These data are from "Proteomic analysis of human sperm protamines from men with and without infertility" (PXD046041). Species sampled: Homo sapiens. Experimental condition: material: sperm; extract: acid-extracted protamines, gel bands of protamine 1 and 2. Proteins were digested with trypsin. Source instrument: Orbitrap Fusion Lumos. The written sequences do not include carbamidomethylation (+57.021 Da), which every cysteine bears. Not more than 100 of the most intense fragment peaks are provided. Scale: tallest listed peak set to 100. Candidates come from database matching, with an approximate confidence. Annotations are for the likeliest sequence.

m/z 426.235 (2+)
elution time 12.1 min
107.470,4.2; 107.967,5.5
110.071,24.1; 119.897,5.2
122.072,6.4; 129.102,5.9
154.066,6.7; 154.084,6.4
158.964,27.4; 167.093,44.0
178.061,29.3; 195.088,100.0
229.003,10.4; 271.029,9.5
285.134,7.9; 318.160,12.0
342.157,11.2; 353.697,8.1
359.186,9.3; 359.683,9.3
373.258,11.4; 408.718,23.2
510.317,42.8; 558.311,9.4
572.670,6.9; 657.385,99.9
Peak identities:
ion	m/z
y3 +RVV	373.258
y4 +H	510.317
y5 +F	657.385
b2 +GH	195.088
b3 +F	342.157
b5^2+ +HR	318.160
b6-NH3^2+	359.186
a2	167.093
int. HF	285.134
imm H	110.071
Candidate: GHFHRVV
Confidence: fairly high, 95%
Other contenders: none
Mods: none | Formula: C39H58N14O8 | Cleavage: one end was not made by the enzyme | Order taken from the database: G1-H2